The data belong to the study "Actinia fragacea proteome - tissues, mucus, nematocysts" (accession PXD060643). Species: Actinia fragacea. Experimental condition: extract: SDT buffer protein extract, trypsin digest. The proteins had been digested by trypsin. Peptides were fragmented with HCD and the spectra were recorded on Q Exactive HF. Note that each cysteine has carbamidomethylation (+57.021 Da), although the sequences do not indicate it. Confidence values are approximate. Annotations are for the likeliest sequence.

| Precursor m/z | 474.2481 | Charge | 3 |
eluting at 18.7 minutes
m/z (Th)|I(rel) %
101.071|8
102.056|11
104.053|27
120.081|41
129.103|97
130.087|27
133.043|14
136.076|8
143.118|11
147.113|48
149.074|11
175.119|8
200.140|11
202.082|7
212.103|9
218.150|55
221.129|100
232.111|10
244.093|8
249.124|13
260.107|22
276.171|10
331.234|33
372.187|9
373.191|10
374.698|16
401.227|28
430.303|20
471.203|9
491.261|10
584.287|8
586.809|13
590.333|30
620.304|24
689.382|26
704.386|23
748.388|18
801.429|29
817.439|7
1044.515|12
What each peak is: 147.113 y1; 218.150 y2; 331.234 y3; 430.303 y4; 590.333 y5; 801.429 y7; 1044.515 y9; 586.809 y10^2+; 249.124 b2; 491.261 b4; 620.304 b5; 129.103 y1-H2O; 130.087 y1-NH3; 200.140 y2-H2O; 221.129 a2; 212.103 PN internal; 232.111 CV-CO internal; 244.093 NE internal; 260.107 CV internal; 276.171 FK internal; 372.187 KNE internal; 373.191 CVI internal; 471.203 PNCV internal; 584.287 PNCVI internal; 102.056 imm(E); 120.081 imm(F); 133.043 imm(C(cam))
Sequence: TFKNEPNCVIAK (0.99)
Elemental formula: C62H101N17O19S
Calculated mass: 1419.7180 Da
Error: +3.1 ppm
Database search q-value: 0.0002
Protein: protein disulfide-isomerase (LOC116305384, A0A6P8IV09)
Position in protein: 187-198
Order not shown by the fragments: T1-F2, P6-N7